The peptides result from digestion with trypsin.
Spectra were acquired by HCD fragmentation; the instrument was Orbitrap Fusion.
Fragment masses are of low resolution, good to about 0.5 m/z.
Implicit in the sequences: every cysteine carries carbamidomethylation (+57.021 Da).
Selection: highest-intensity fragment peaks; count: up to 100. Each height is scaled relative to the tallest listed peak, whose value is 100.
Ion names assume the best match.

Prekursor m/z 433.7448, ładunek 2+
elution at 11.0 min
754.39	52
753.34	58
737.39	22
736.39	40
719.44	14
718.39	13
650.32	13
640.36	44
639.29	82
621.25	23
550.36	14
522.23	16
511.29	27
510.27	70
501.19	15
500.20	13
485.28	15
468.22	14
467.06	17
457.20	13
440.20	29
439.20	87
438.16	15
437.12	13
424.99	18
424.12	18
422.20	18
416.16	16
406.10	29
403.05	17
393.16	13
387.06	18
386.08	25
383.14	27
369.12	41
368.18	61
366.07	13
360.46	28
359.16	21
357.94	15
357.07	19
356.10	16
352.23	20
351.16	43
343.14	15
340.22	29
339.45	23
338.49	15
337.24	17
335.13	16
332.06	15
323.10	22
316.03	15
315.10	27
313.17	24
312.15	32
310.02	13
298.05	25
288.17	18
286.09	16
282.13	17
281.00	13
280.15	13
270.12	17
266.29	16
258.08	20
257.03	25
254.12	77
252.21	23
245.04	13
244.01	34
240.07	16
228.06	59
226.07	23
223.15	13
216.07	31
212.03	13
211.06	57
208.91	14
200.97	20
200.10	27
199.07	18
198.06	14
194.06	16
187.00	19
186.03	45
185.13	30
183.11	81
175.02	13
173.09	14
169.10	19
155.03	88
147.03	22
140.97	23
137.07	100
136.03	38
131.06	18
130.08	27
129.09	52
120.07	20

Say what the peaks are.
155.03 -> y(1) +K[Label:13C(6)15N(2)], 254.12 -> y(2) +V, 368.18 -> y(3) +N, 439.20 -> y(4) +A, 510.27 -> y(5) +A, 639.29 -> y(6) +E, 753.34 -> y(7) +N, 228.06 -> b(2) +LN, 357.07 -> b(3) +E, 137.07 -> y(1)-H2O, 422.20 -> y(4)-NH3, 211.06 -> b(2)-NH3, 200.10 -> a(2), 440.20 -> y(4) isotope, 511.29 -> y(5) isotope, 640.36 -> y(6) isotope

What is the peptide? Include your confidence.
LNEAANVK[Label:13C(6)15N(2)]
Confidence: 99%
Close rivals: nothing close

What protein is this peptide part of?
GMP synthase [glutamine-hydrolyzing] (GUA1, P38625), residues 263 to 270.

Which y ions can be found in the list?
y1, y2, y3, y4, y5, y6 and y7.